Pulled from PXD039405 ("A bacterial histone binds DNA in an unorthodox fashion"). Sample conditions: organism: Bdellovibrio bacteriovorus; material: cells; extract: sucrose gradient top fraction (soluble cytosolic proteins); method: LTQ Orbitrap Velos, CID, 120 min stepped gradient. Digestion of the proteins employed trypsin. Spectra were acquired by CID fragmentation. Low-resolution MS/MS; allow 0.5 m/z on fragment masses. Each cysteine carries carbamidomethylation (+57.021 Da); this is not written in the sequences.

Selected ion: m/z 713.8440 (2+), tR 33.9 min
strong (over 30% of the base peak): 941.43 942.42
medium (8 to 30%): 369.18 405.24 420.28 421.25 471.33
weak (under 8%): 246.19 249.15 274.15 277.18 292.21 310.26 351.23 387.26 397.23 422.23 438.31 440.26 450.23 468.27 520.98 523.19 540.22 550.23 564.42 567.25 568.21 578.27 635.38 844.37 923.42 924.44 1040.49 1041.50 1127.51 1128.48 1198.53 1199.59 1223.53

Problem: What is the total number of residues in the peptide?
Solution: Residue count: 14.

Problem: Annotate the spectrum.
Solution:
ion	m/z
y9	941.43
y9 M+1	942.42
y9++	471.33
y4	420.28
b4-H2O	369.18
b5-H2O	468.27
y9-H2O	923.42
y6	578.27
y10	1040.49
y11	1127.51
y10++	520.98
y12	1198.53
b4	387.26
y11++	564.42
b12	1223.53
y11 M+1	1128.48
y10 M+1	1041.50
y8	844.37
y12 M+1	1199.59

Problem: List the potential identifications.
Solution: EVASVPEHGTSEGK 0.99